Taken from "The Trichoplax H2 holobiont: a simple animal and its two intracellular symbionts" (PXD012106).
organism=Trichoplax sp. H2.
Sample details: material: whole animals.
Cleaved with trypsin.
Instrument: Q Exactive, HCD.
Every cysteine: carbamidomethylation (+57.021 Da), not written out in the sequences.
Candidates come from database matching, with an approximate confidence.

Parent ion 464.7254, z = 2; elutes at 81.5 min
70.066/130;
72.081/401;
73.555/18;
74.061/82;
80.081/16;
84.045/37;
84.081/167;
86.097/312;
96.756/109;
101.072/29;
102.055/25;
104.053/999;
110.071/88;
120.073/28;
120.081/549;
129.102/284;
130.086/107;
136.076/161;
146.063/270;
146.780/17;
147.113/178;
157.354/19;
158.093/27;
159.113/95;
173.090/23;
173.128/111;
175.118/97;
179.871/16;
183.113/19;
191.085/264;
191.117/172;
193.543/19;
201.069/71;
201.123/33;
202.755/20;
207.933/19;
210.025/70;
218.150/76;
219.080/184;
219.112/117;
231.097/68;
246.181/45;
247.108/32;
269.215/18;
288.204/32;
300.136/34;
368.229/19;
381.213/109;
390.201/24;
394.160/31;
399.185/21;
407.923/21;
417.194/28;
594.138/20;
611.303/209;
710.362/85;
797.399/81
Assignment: MSVTEYAK
How sure: 0.99
Chemical formula: C40H65N9O14S; Neutral mass: 927.436 Da
Peak labels:
| m/z | ion |
|---|---|
| 72.08 | V immonium |
| 74.06 | T immonium |
| 84.05 | E-H2O immonium |
| 84.08 | K-NH3 immonium |
| 102.06 | E immonium |
| 104.05 | M immonium |
| 129.10 | y1-H2O |
| 130.09 | y1-NH3 |
| 136.08 | Y immonium |
| 147.11 | y1 |
| 191.09 | a2 |
| 201.07 | b2-H2O |
| 201.12 | y2-NH3 |
| 218.15 | y2 |
| 219.08 | b2 |
| 231.10 | int. TE |
| 300.14 | b3-H2O |
| 381.21 | y3 |
| 390.20 | y7-H2O^2 |
| 394.16 | int. TEY |
| 611.30 | y5 |
| 797.40 | y7 |